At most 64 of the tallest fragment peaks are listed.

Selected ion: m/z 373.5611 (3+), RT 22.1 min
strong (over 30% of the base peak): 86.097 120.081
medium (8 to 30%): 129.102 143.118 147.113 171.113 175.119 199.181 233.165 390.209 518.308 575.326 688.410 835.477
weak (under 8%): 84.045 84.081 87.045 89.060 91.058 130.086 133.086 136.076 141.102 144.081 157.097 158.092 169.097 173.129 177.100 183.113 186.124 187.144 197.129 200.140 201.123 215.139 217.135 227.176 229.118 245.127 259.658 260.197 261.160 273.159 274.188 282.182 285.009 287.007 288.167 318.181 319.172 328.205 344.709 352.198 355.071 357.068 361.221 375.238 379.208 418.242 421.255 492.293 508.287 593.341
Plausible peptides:
  IGLFIK(cam)AGSR | 75%
  something unlisted | 25%
Fragment ions: 175.119 = y1 | 319.172 = y3 | 390.209 = y4 | 575.326 = y5 | 288.167 = y5(2+) | 688.410 = y6 | 344.709 = y6(2+) | 835.477 = y7 | 418.242 = y7(2+) | 171.113 = b2 | 158.092 = y1-17 | 245.127 = y2-17 | 143.118 = a2 | 233.165 = int(LF-28) | 261.160 = int(LF) | 318.181 = int(GLF) | 86.097 = imm(L/I) | 120.081 = imm(F)

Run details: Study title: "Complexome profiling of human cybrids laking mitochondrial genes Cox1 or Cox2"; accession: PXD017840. The biological material was derived from Homo sapiens. Recorded for this sample: run type: fraction series; strain: 143B osteosarcoma-derived cybrid; genotype: lacking mitochondrial MT-CO2 (Cox2); extract: blue-native gel slice, in-gel tryptic digest; fraction: 31. Peptides were generated by digestion with trypsin. Fragmentation by HCD; spectra measured on Q Exactive.